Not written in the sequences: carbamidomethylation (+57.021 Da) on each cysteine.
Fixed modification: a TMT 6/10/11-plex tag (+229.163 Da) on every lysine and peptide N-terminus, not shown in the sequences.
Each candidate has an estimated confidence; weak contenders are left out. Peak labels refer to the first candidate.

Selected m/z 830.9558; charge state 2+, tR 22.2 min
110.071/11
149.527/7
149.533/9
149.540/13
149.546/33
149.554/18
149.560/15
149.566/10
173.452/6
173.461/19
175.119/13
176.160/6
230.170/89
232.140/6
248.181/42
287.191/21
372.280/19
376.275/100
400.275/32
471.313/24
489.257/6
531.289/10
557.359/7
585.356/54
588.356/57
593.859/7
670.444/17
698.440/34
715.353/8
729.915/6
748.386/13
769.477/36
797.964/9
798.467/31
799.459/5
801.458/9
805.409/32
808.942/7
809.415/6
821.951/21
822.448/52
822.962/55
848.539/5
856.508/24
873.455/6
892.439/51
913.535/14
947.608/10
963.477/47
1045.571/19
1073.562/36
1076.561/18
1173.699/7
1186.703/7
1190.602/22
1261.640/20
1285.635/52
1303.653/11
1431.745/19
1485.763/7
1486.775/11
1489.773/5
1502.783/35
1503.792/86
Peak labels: 230.170 = intact tag; 287.191 = b1; 372.280 = a2; 376.275 = y1; 400.275 = b2; 471.313 = b3; 557.359 = a4; 585.356 = b4; 588.356 = y3; 670.444 = a5; 698.440 = b5; 748.386 = y4; 769.477 = b6; 805.409 = y5; 821.951 = precursor-H2O++; 822.448 = precursor-NH3++; 856.508 = b7; 892.439 = y6; 913.535 = b8; 963.477 = y7; 1045.571 = a9; 1073.562 = b9; 1076.561 = y8; 1190.602 = y9; 1261.640 = y10; 1285.635 = b11
Putative peptide: GLANLASGCPDK
Probability: 99%
Next best: none in contention
Modified residues: only the fixed ones; Calculated mass: 1659.9020 Da; Bond coverage: 10 of 11; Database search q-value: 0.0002; Source protein: Maestro heat-like repeat-containing protein family member 1 (MROH1, Q8NDA8); Location: 1386-1397; Protein's organism: Homo sapiens; Residues the ladder does not order: P10-D11

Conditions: Organism: Homo sapiens. Experimental condition: material: sperm from semen; clinical group: normal. The proteins were cleaved with trypsin. Tandem mass spectra were obtained on Orbitrap Fusion by means of HCD fragmentation.